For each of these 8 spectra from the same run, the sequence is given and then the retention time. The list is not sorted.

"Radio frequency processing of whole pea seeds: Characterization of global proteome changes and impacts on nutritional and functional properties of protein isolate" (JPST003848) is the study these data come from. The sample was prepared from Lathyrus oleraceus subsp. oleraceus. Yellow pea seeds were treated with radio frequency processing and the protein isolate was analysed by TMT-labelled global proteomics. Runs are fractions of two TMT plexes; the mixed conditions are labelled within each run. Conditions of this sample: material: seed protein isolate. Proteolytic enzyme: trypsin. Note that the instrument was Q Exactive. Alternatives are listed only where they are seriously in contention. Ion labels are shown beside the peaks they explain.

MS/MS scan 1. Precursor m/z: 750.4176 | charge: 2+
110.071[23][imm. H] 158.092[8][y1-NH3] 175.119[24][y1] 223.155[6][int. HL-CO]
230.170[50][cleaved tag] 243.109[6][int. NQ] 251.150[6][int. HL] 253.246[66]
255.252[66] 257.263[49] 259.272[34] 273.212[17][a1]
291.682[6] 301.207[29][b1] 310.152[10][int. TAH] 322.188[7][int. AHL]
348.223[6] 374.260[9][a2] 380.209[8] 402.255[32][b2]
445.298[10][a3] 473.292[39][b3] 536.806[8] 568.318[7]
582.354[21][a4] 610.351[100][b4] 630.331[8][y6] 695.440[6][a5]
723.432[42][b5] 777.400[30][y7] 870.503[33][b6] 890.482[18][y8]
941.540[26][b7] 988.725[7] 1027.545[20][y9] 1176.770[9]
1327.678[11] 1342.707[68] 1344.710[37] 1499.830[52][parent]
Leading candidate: [+229.1629]-ATAHLFANQAAR, 99%
tR = 31.3 min

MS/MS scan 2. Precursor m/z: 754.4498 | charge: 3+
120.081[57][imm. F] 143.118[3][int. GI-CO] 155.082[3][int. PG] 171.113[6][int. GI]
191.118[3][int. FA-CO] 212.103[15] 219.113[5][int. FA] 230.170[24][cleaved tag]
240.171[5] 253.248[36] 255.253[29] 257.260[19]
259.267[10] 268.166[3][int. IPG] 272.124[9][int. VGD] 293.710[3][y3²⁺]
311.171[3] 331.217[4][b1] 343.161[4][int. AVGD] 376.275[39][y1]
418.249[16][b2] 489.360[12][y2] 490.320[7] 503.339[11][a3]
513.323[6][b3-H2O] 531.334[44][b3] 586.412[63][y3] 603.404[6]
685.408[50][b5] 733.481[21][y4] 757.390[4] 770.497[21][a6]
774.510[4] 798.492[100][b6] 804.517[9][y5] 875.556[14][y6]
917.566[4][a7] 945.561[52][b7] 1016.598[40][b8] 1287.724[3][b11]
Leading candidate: [+229.1629]-TSIPGIFAVGDVAAFPLK[+229.1629], 99%
tR = 91.0 min

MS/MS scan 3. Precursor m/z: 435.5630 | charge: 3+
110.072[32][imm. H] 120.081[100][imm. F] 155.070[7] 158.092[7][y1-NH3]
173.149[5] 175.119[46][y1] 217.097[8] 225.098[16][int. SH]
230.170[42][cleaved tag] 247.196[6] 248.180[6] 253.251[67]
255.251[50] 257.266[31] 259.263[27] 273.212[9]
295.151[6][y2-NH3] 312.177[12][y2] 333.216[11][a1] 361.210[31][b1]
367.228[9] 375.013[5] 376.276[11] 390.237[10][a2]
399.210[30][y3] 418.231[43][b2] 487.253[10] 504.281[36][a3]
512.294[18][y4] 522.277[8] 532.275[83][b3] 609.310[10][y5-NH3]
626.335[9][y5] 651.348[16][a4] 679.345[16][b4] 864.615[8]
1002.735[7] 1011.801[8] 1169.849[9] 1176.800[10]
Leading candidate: [+229.1629]-MGNFNLSHR, 99%
tR = 34.8 min

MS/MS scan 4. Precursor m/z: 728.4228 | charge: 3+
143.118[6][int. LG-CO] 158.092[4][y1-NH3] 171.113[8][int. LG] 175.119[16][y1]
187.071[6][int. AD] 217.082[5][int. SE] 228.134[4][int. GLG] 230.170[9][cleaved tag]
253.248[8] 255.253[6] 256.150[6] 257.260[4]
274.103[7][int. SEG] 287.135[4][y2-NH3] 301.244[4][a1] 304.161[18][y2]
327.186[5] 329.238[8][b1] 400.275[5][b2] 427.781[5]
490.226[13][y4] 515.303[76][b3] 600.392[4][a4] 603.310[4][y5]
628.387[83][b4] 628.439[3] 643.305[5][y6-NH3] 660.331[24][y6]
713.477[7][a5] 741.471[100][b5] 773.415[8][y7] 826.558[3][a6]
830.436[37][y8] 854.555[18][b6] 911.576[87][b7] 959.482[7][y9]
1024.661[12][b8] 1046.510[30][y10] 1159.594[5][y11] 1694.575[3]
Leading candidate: [+229.1629]-VADILLGLLSEGLGLGEER, 99%
tR = 112.5 min

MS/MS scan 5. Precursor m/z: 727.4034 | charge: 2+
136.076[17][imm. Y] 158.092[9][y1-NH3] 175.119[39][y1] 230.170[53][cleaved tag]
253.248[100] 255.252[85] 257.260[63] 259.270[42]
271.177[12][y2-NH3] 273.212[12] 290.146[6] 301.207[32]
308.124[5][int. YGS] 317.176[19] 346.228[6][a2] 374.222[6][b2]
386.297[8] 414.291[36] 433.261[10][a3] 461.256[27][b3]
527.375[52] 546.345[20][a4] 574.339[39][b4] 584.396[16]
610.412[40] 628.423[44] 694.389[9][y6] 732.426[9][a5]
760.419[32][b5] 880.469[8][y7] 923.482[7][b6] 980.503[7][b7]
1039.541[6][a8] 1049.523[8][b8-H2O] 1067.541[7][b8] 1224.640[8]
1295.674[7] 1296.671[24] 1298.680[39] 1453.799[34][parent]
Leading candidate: [+229.1629]-GSSIWYGSVLR, 99%
tR = 57.2 min

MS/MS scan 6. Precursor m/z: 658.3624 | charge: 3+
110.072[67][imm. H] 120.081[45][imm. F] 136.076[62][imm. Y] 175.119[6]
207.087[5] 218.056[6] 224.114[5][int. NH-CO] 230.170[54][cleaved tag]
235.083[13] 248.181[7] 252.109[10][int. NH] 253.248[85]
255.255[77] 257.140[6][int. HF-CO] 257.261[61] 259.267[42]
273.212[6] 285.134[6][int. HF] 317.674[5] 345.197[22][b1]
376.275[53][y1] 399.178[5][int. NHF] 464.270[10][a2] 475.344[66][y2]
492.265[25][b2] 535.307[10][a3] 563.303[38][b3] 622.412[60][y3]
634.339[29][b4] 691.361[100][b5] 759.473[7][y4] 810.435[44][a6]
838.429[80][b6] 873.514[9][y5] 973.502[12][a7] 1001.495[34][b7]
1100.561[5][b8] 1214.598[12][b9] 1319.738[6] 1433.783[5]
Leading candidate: [+229.1629]-DFAAGFYVNHFVK[+229.1629], 99%
tR = 63.2 min

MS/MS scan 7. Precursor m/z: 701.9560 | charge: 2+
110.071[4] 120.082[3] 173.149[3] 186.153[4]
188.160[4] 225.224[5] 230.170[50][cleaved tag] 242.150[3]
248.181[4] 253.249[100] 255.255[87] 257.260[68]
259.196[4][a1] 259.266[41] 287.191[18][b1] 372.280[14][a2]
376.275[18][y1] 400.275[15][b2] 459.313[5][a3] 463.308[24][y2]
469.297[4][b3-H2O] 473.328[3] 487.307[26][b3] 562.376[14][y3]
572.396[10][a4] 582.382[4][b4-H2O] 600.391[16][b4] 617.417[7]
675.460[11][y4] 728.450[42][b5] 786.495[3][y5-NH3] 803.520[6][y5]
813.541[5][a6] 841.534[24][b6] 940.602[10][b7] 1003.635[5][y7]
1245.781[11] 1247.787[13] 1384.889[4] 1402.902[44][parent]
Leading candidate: [+229.1629]-GLSLQLVSK[+229.1629], 99%
tR = 60.7 min

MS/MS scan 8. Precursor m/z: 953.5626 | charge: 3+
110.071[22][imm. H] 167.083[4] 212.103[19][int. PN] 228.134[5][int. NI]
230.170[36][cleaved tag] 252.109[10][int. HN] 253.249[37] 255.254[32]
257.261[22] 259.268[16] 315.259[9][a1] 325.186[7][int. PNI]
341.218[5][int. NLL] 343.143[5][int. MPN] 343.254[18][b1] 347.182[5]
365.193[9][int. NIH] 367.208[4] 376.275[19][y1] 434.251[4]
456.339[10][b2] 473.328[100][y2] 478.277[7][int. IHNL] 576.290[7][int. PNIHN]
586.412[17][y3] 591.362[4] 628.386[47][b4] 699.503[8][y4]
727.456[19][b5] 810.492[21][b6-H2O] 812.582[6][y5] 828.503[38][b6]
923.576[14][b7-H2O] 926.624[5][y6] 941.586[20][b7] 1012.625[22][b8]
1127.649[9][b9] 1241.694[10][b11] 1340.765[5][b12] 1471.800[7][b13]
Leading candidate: [+229.1629]-LLGDVTIADGGVMPNIHNLLLPK[+229.1629], 99%
tR = 88.5 min